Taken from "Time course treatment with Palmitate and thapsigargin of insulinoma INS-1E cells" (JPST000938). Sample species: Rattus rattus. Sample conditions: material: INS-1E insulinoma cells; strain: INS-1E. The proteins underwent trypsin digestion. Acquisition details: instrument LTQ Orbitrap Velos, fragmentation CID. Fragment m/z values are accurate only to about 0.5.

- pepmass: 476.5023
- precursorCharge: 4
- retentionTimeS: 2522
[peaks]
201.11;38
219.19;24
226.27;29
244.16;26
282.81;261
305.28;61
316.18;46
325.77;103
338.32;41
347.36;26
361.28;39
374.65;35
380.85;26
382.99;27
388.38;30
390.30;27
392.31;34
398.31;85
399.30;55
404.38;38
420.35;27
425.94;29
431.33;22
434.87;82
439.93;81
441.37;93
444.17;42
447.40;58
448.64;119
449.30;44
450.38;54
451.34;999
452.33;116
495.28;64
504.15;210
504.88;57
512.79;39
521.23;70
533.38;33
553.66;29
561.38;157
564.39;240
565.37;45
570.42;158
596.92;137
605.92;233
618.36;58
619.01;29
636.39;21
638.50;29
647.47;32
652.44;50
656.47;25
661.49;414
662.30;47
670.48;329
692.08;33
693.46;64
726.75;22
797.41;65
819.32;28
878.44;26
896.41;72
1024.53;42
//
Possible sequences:
1) [iTRAQ8plex]-SEM[Oxidation]EVQDAELK[iTRAQ8plex] [99%]
Chemical formula: C66[13C]14H135N19[15N]2O29S | Monoisotopic mass: 1901.9866 Da | Precursor mass error: -3.4 ppm | Share of listed intensity explained: 66% | Bond coverage: 10 of 10 | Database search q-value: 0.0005 | Source protein: Proliferation-associated protein 2G4 (Pa2g4, Q6AYD3) | Location: 345-355 | Measured neutral mass: 1901.980 Da | Order taken from the database: none
Identified fragments:
mz,ion
282.81,y2^2
392.31,b1
439.93,b5-H2O^2
448.64,b5^2
451.34,y1
452.33,y1 isotope
512.79,b6^2
521.23,b2
561.38,b7-H2O^2
564.39,y2
565.37,y2 isotope
570.42,b7^2
596.92,b8-H2O^2
605.92,b8^2
618.36,y8^2
661.49,b9-H2O^2
670.48,b9^2
693.46,y3
797.41,b4
878.44,b5-H2O
896.41,b5
1024.53,b6